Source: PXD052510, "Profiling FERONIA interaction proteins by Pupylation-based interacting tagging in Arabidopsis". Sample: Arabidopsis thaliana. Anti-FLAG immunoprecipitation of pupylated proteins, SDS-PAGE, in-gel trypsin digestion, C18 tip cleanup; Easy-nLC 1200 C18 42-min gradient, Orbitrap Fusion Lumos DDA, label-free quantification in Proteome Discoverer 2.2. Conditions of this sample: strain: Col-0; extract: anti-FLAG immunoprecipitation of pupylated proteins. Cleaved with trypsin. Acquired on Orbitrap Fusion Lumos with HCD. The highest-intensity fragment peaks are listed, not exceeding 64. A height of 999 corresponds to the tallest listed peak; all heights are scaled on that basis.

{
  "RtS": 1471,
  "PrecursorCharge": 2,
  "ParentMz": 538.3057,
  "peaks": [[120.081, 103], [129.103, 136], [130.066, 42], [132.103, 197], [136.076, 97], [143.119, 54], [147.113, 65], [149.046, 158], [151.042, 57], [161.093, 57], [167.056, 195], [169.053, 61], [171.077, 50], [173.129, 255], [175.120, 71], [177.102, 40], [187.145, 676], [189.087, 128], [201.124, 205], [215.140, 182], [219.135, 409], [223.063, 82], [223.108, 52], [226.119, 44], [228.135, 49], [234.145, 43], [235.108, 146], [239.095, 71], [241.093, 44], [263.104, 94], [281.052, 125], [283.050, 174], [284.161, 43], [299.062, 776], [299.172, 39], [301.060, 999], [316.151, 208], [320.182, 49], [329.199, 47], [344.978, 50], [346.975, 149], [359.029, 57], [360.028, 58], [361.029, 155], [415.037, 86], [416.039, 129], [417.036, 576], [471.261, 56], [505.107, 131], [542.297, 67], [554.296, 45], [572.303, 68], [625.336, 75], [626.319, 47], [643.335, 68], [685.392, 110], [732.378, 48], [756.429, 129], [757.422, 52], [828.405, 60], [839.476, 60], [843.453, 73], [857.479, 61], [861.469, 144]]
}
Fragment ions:
132.10 y1
187.15 a2
201.12 y2-H2O
215.14 b2
219.14 y2
299.17 internal NLA
320.18 y3
471.26 internal LDKN
554.30 b5-H2O
572.30 b5
685.39 b6
756.43 b7
839.48 b8-H2O
843.45 y8-H2O
857.48 b8
861.47 y8
Top candidate: TLDKNLATSL (99%)
Mods: none | Elemental formula: C46H82N12O17 | Share of listed intensity explained: 28% | Bond coverage: 6 of 9 | Neutral mass: 1074.597 Da | Order not shown by the fragments: T1-L2, D3-N5